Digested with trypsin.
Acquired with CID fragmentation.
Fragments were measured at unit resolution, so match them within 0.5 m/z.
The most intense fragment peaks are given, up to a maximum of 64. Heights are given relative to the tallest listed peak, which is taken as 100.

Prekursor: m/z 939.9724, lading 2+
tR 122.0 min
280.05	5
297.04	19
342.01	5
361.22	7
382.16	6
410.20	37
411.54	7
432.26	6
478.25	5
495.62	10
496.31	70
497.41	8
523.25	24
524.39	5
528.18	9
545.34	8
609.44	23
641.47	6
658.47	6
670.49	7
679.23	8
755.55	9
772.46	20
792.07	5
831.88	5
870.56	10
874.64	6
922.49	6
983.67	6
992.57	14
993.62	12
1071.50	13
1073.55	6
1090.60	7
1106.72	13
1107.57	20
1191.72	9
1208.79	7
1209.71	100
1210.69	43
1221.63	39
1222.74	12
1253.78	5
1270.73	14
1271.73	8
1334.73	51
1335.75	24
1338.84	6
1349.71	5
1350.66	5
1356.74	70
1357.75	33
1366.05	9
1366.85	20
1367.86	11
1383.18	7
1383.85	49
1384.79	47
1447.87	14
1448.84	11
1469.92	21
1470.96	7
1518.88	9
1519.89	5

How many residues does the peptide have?
It has 16 residues.

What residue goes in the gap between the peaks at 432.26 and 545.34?
The gap is 113.08, which matches leucine or isoleucine (L/I), residue mass 113.08.

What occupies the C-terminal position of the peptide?
Lysine (K).

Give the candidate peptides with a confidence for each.
#1 FNVAILDNGYYLPEDK[Label:13C(6)15N(2)] [99%]

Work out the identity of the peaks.
y4 = 496.31; y5 = 609.44; y6 = 772.46; y8 = 992.57; y9 = 1106.72; y10 = 1221.63; y11 = 1334.73; y12 = 1447.87; y13 = 1518.88; b3 = 361.22; b4 = 432.26; b5 = 545.34; b6 = 658.47; b10 = 1107.57; b11 = 1270.73; b12 = 1383.85; y3-NH3 = 382.16; y4-H2O = 478.25; b6-NH3 = 641.47; b8-NH3 = 870.56; b10-NH3 = 1090.60; b11-NH3 = 1253.78; b12-NH3 = 1366.85; b7-H2O or y6-NH3 = 755.55; y4+i = 497.41; y10+i = 1222.74; b11+i = 1271.73; y11+i = 1335.75; b12-NH3+i = 1367.86; b12+i = 1384.79; y12+i = 1448.84; y13+i = 1519.89

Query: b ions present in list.
b3, b4, b5, b6, b10, b11 and b12.

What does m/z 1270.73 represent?
The signal at m/z 1270.73 corresponds to b11, namely the first 11 residues (FNVAILDNGYY), charge 1+.

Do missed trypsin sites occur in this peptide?
No missed cleavages.